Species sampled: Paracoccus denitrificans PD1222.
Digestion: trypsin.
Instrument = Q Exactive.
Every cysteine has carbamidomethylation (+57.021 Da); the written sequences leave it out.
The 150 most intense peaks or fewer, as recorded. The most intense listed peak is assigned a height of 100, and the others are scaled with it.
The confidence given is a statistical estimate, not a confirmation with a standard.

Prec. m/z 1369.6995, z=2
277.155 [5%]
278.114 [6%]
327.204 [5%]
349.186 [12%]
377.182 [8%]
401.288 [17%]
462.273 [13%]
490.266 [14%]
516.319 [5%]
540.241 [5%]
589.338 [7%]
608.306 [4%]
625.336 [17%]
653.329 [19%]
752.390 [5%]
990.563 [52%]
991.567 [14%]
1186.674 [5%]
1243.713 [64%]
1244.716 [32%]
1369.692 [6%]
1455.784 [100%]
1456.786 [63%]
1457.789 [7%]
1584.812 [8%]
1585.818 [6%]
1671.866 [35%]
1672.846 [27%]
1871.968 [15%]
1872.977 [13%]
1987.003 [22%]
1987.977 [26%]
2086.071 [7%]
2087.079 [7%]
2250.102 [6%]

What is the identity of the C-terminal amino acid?
R = arginine.

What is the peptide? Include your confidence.
YGGVLYVDSLSEPDGPVPTYLDLLR, almost certain, 99%

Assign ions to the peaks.
277.155	internal-LY
278.114	b3
327.204	internal-GGVL
349.186	a4
377.182	b4
401.288	y3
462.273	a5
490.266	b5
516.319	y4
625.336	a6
653.329	b6
752.390	b7
990.563	y8
991.567	y8 isotope
1186.674	y10
1243.713	y11
1244.716	y11 isotope
1369.692	parent++
1455.784	y13
1456.786	y13 isotope
1457.789	y13 2nd isotope
1584.812	y14
1585.818	y14 isotope
1671.866	y15
1871.968	y17
1872.977	y17 isotope
1987.003	y18
2086.071	y19
2087.079	y19 isotope

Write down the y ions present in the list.
y3, y4, y8, y10, y11, y13, y14, y15, y17, y18 and y19.

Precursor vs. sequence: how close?
Calculated m/z 1369.6998 implies an error of -0.2 ppm.

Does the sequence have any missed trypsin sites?
None.

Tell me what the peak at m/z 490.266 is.
The peak at m/z 490.266 is b5: the first 5 residues (YGGVL), charge 1+.